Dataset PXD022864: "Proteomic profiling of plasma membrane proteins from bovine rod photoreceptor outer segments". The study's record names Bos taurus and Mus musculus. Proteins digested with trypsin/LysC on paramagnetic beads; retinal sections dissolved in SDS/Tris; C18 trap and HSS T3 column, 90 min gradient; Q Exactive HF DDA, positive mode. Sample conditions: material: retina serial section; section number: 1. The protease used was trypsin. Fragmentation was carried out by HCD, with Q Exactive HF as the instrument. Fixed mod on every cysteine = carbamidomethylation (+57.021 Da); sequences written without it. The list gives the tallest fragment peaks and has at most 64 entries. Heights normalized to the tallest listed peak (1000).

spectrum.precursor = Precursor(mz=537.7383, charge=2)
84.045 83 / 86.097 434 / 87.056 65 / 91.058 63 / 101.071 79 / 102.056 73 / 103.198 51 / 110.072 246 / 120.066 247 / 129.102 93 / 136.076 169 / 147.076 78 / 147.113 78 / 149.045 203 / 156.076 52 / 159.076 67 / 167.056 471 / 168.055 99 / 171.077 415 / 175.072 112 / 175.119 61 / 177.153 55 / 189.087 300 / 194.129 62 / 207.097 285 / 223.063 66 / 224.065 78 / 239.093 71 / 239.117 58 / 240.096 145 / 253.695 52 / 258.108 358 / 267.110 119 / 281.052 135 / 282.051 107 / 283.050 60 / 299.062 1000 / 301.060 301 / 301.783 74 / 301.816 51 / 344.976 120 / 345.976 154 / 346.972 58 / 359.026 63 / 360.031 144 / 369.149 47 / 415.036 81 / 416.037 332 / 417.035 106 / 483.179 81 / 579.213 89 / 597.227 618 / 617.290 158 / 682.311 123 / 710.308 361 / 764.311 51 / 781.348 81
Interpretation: HEDTNLASST
Chance of being right: 99%
Other candidates: none found
Modified residues: none | Elemental formula: C42H67N13O20 | Precursor error: -0.5 ppm | Share of listed intensity explained: 35% | Bonds covered: 7 of 9 | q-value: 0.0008 | Residues whose order the peaks leave open: H1-E2, D3-T4
Annotated peaks:
mz,ion
597.227,b5+
86.097,imm L/I
710.308,b6+
189.087,y2-H2O+
207.097,y2+
120.066,y1+
110.072,imm H
682.311,a6+
267.110,b2+
579.213,b5-H2O+
84.045,imm E-H2O
781.348,b7+
483.179,b4+
102.056,y1-H2O+
87.056,imm N
239.117,a2+